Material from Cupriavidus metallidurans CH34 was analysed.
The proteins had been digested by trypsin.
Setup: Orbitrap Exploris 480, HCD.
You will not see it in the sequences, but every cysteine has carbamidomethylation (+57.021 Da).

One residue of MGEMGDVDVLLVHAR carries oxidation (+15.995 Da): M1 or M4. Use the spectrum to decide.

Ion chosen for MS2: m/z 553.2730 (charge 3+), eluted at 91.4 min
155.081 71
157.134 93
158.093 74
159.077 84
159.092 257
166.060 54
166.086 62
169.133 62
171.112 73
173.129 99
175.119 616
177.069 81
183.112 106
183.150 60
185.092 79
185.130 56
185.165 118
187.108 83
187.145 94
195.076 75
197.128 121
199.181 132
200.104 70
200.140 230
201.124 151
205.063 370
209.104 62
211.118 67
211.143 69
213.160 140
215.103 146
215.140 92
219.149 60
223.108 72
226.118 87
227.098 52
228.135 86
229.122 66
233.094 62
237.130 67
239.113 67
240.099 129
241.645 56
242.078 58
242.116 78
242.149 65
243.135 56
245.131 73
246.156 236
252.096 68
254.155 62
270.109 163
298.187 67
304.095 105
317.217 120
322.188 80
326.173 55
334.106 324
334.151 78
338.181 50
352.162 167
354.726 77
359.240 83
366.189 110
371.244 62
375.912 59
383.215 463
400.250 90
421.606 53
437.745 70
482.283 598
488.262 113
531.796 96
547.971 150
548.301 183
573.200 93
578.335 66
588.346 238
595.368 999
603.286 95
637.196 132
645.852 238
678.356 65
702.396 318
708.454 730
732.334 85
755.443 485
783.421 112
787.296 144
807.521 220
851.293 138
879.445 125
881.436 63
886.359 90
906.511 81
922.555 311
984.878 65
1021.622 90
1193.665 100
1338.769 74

M1, not M4, is consistent with b2+ at 205.063 and b3+ at 334.106. The peptide is M[Oxidation]GEMGDVDVLLVHAR; the site is M1.

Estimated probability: 98%
Ion assignments:
175.119 y1+
246.156 y2+
383.215 y3+
482.283 y4+
241.645 y4++
595.368 y5+
298.187 y5++
708.454 y6+
354.726 y6++
807.521 y7+
922.555 y8+
1021.622 y9+
1193.665 y11+
205.063 b2+
334.106 b3+
637.196 b6+
851.293 b8+
158.093 y1-NH3+
366.189 y3-NH3+
578.335 y5-NH3+
270.109 b3-CH4SO+
573.200 b6-CH4SO+
787.296 b8-CH4SO+
886.359 b9-CH4SO+
177.069 a2+
185.165 internal-VL-CO
187.108 internal-DV-CO
209.104 internal-HA
213.160 internal-VL
215.103 internal-DV
304.095 internal-MGD